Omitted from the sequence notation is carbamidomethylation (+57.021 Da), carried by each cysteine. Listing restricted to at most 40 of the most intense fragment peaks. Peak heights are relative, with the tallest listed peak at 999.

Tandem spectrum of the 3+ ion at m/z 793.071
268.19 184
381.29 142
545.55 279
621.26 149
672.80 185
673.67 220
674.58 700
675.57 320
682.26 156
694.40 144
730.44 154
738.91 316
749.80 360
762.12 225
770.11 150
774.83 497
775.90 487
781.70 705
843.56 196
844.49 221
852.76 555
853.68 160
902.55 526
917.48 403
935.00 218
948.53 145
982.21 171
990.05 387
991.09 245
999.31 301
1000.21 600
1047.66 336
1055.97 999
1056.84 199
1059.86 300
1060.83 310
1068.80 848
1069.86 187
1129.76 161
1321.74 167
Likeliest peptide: (+26.02)-LQLEETDHQKNLLDEELQR
Est. probability: 35%
Alternatives: none found
Neutral mass: 2376.191 Da
Identified fragments: 268.19: b2, 381.29: b3, 545.55: y4, 674.58: y5, 675.57: y5 isotope, 682.26: b11++, 762.12: y12++, 843.56: b14-H2O++, 852.76: b14++, 902.55: y7, 999.31: y16++, 1055.97: y17++, 1129.76: y9

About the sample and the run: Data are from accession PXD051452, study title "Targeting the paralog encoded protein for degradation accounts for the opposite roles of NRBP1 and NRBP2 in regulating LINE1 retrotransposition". The analysed material came from Homo sapiens. Digested with trypsin. MS2 resolution: low (0.5 m/z tolerance).